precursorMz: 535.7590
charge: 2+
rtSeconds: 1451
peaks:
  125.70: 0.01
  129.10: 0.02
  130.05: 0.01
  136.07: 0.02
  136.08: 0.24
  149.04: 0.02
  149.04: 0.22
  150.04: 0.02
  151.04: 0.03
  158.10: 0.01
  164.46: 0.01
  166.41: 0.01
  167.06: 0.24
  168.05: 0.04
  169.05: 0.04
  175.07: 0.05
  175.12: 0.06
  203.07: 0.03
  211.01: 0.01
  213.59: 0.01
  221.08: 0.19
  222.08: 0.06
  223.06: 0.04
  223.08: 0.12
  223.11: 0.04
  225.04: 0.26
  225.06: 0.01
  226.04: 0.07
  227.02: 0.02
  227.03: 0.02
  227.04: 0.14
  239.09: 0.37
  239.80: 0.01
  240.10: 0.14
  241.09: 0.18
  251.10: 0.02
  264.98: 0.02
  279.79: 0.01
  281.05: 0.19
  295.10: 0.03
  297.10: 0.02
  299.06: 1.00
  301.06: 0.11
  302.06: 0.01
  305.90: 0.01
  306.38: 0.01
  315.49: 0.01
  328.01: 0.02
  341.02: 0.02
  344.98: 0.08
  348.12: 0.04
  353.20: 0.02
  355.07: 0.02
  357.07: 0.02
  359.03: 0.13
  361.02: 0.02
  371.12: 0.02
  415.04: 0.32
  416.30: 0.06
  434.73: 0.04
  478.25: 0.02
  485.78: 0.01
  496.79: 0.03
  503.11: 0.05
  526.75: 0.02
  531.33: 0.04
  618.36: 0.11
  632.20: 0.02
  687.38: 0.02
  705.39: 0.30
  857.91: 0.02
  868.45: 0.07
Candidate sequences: {"DSYSSDIKR": "99%"}
PTMs: none
Calculated mass: 1069.5040 Da
Share of listed intensity explained: 19%
Precursor neutral mass: 1069.503 Da
Fragment matches: y_6+ at 705.39, imm. Y at 136.08, y_5+ at 618.36, y_7+ at 868.45, y_1+ at 175.12, y_3+ at 416.30, a_2+ at 175.07, y_7++ at 434.73, b_3-H2O+ at 348.12, y_4+ at 531.33, b_2+ at 203.07, y_8++ at 478.25, precursor-H2O++ at 526.75, y_6++ at 353.20, y_6-H2O+ at 687.38

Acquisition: Cleavage enzyme: trypsin. Acquired on Orbitrap Fusion.